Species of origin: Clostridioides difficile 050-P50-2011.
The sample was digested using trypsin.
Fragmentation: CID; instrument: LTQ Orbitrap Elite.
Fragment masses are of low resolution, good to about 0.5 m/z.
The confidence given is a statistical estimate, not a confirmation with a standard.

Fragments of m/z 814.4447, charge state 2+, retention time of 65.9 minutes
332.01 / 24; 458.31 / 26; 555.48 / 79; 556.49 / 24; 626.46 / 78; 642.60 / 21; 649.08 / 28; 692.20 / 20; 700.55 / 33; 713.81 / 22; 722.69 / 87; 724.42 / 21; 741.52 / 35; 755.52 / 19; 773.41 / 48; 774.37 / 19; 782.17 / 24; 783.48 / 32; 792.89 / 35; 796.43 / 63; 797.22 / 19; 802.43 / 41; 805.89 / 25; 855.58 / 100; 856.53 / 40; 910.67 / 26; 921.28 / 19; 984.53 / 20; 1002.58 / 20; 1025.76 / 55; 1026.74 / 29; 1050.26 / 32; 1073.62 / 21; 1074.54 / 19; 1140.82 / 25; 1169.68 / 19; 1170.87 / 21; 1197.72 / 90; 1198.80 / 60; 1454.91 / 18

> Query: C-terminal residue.
R = arginine.

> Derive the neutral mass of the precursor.
It is 1626.875 Da, since (m/z − 1.00728) × 2 gives that value.

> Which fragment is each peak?
* 458.31 = y4
* 555.48 = y5
* 626.46 = y6
* 741.52 = y7
* 855.58 = y8
* 1025.76 = y10
* 1140.82 = y11
* 1197.72 = y12
* 649.08 = y13²⁺
* 722.69 = y14²⁺
* 332.01 = b3
* 773.41 = b8
* 1002.58 = b10
* 1073.62 = b11
* 1170.87 = b12
* 724.42 = y7-NH3
* 642.60 = b7-H2O
* 755.52 = b8-H2O
* 984.53 = b10-H2O
* 556.49 = y5 iso1
* 774.37 = b8 iso1
* 856.53 = y8 iso1
* 1026.74 = y10 iso1
* 1198.80 = y12 iso1

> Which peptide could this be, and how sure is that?
IAFVGDGINDAPVLAR (confidence 99%)

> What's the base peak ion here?
m/z 855.58 is y8: the last 8 residues (NDAPVLAR), charge 1+.

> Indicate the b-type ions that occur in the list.
b3, b8, b10, b11 and b12.